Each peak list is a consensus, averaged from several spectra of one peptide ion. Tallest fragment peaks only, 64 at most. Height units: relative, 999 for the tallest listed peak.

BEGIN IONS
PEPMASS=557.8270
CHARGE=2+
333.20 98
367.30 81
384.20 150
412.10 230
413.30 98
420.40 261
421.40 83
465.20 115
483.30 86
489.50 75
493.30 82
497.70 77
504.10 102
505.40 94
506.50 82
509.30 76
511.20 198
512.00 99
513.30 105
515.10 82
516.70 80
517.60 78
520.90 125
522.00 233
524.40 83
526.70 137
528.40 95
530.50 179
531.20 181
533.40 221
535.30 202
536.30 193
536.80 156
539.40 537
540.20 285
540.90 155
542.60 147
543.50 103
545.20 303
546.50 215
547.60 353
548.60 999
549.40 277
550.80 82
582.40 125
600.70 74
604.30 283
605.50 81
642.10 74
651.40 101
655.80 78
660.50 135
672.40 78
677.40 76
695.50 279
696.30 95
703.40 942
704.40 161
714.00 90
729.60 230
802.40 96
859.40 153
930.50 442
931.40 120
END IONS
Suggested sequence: LAAGVVALSADK, high
Mods: none | Explained intensity: 41% | Protein: Diphosphoinositol polyphosphate phosphohydrolase aps1 (aps1, Q09790) | Order not fixed by the main ion series: L1-A2, A10-K12
Annotated peaks: 333.20: y3 | 533.40: y5 | 604.30: y6 | 703.40: y7 | 802.40: y8 | 859.40: y9 | 930.50: y10 | 412.10: b5 | 511.20: b6 | 582.40: b7 | 695.50: b8 | 493.30: b6-H2O | 677.40: b8-H2O | 384.20: a5 | 548.60: precursor-H2O++ | 704.40: y7 isotope | 931.40: y10 isotope

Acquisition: Organism of origin: Schizosaccharomyces pombe. MS/MS fragmentation: CID. Expect fragment mass errors of up to 0.5 m/z.